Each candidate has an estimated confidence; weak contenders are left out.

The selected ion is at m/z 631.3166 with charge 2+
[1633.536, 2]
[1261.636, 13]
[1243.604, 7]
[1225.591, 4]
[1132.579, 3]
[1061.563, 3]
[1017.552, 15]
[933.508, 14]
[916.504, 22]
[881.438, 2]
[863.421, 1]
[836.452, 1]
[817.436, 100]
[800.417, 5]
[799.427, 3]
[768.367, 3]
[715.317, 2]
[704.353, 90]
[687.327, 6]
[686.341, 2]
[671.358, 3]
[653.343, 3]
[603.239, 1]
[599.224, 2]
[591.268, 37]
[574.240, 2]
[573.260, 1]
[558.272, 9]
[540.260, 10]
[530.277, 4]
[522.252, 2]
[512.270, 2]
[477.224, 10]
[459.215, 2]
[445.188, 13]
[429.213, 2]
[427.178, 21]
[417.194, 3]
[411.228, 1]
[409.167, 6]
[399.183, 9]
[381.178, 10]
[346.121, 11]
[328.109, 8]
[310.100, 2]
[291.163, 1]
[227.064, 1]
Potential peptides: {"EDTVILNGEGSK": "99%"}
Modifications: none; Elemental formula: C52H88N14O22; Error: -0.9 ppm; Backbone bonds with an ion: 8 of 11; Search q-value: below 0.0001; Precursor neutral mass: 1260.619 Da
Labelled peaks:
ion	m/z
y3	291.16
y5	477.22
y6	591.27
y7	704.35
y8	817.44
y9	916.50
y10	1017.55
y11	1132.58
b3	346.12
b4	445.19
b5	558.27
b6	671.36
y5-H2O	459.22
y6-H2O	573.26
y6-NH3	574.24
y7-H2O	686.34
y7-NH3	687.33
y8-H2O	799.43
y8-NH3	800.42
b2-H2O	227.06
b3-H2O	328.11
b4-H2O	427.18
b5-H2O	540.26
b6-H2O	653.34
b7-NH3	768.37
a4	417.19
a5	530.28

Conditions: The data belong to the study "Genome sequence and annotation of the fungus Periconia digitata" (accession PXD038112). Species of origin: Periconia digitata. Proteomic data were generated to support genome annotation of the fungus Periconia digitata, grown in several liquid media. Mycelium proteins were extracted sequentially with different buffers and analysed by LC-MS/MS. Enzymatic digestion was performed using trypsin. Tandem mass spectra were obtained on timsTOF Pro.